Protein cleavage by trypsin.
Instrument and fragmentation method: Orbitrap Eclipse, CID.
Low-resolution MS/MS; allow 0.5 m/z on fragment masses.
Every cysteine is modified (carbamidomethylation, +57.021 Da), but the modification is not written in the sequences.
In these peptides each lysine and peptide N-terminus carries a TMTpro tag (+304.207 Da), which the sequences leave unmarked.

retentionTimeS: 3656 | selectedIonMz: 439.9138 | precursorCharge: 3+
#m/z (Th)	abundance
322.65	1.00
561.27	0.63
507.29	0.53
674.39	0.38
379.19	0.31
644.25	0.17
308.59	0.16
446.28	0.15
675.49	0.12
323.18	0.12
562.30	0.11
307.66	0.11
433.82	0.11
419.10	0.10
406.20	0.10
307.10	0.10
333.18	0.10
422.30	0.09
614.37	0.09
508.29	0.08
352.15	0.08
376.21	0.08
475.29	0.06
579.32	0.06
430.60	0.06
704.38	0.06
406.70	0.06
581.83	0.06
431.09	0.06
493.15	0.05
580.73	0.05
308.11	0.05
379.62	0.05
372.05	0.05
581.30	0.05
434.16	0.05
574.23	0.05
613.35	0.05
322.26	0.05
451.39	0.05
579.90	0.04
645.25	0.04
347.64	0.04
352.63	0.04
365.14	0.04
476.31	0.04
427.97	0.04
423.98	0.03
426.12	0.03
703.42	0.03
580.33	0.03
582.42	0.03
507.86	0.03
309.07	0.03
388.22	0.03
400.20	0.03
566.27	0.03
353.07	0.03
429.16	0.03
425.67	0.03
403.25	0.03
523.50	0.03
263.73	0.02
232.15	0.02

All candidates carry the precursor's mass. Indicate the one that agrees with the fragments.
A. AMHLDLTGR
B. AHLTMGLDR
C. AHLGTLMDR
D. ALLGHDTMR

AMHLDLTGR, labeled A. Ion types: b and y; matched: 12 for A, 2 for B, 2 for C and 1 for D.

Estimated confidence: 0.99
Fragment matches: 232.15 [y2+], 322.65 [b3++], 333.18 [y3+], 376.21 [b1+], 379.19 [b4++], 406.20 [y7++], 446.28 [y4+], 507.29 [b2+], 561.27 [y5+], 562.30 [y5+ iso1], 644.25 [b3+], 645.25 [b3+ iso1], 674.39 [y6+], 675.49 [y6+ iso1]